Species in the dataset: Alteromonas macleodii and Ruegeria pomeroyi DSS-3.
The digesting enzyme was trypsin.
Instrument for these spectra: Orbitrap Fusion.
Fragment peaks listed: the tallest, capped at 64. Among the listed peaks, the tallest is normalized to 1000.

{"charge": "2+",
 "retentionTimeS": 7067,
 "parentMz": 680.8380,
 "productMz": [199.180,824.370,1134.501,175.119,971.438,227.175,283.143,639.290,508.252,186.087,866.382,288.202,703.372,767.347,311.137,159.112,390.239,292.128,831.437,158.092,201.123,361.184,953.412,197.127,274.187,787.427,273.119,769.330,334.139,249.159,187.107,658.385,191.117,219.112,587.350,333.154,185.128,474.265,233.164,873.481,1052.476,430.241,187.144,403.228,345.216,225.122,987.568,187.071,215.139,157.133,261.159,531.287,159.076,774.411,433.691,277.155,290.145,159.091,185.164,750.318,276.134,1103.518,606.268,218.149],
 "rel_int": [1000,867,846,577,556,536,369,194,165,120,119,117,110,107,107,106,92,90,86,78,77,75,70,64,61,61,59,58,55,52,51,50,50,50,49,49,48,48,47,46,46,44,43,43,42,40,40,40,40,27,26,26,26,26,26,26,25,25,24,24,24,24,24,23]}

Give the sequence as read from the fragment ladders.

For the precursor at m/z 680.8380 in charge state 2+, the neutral mass is 1359.661 Da.

y-ion series, C-terminus onward, starting at 19.018 (water plus a proton):
y1 175.119: +156.101 = R
y2 290.145: +115.026 = D
y3 361.184: +71.039 = A
y4 508.252: +147.068 = F
y5 639.290: +131.038 = M
y6 767.347: +128.057 = Q
y7 824.370: +57.023 = G
y8 971.438: +147.068 = F
y9 1134.501: +163.063 = Y
Gap between the last y ion and the whole peptide (MH+): 226.17 = a mass that would fit L/I + L/I

b series, reading in from the N-terminus, initial value a proton (1.007):
b2 227.175: +226.168 = a mass that would fit L/I + L/I
b3 390.239: +163.064 = Y

Putting the steps together: {226.168}YFGQMFADR. This is not a full sequence.

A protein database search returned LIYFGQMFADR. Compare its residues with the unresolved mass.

226.168 = LI (calculated 226.168)
The whole peptide comes to 1359.665 Da, against 1359.661 measured.

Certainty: confident, 99%
Ion assignments:
mz,ion
175.119,y1
290.145,y2
361.184,y3
508.252,y4
639.290,y5
767.347,y6
824.370,y7
971.438,y8
1134.501,y9
227.175,b2
390.239,b3
158.092,y1-NH3
273.119,y2-NH3
750.318,y6-NH3
199.180,a2
159.076,internal AD-CO
186.087,internal GQ
187.071,internal AD
191.117,internal FA-CO
219.112,internal FA
249.159,internal IY-CO
277.155,internal IY
283.143,internal YF-CO
311.137,internal YF
333.154,internal FGQ
334.139,internal FAD